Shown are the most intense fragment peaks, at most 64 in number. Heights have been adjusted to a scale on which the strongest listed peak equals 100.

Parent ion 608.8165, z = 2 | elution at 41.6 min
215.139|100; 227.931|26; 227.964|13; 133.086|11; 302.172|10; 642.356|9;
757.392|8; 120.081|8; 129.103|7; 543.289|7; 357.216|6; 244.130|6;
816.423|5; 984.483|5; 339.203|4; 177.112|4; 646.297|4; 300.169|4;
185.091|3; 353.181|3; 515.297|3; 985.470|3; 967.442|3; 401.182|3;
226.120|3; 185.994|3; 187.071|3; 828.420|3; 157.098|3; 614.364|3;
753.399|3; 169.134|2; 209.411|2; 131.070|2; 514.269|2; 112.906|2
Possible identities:
1. DKLWVDASSPV - high
Protein match: Aldo-keto reductase family 1 member C1 homolog isoform X1 (LOC101719086, A0AAX6PTS7) | Position in protein: 231-241 | Measured neutral mass: 1215.618 Da
Matched peaks: internal SP-CO 157.10, internal SP 185.09, internal DA 187.07, y2 215.14, b2-H2O 226.12, b2 244.13, internal LW 300.17, y3 302.17, b3-H2O 339.20, b3 357.22, internal WVD 401.18, internal LWVD 514.27, a4 515.30, b4 543.29, a5 614.36, b5 642.36, b6 757.39, b7 828.42, b9-H2O 984.48, b9-NH3 985.47

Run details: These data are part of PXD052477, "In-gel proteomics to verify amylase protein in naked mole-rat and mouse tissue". Species listed for the study: Mus musculus and Heterocephalus glaber. Sample conditions: extract: in-gel tryptic digest. The proteins were cleaved with trypsin. Spectra were acquired by HCD fragmentation; the instrument was Orbitrap Exploris 480.